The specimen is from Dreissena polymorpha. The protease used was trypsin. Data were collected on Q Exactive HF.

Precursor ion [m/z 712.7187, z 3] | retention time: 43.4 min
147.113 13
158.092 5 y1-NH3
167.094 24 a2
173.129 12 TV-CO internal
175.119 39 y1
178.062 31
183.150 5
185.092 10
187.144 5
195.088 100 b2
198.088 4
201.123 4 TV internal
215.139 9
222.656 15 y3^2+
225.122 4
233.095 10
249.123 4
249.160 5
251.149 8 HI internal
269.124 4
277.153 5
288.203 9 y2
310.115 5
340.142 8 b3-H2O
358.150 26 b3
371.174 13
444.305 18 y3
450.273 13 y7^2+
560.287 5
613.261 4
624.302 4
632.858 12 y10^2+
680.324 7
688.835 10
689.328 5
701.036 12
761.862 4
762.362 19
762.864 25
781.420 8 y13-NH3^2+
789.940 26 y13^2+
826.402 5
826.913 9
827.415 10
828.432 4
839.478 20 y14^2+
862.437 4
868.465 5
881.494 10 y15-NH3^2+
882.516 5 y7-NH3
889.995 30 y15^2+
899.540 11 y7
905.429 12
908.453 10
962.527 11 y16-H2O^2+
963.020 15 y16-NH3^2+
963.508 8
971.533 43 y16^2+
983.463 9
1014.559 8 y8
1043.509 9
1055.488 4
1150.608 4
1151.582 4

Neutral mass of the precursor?
The expression (m/z − 1.00728) × 3 evaluates to 2135.134 Da.

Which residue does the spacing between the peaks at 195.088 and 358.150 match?
The residue matching the gap of 163.062 is tyrosine (Y), residue mass 163.063.

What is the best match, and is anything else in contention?
1. GHYTVGKEHIDQVLDRIR (confidence 99%)

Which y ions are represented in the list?
y1, y2, y3, y7, y8, y10, y13, y14, y15 and y16.

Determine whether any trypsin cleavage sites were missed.
2, C-terminal to K7 and R16.

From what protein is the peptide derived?
Tubulin alpha chain (DPMN_058801, A0A9D4C2S2), residues 106 to 123.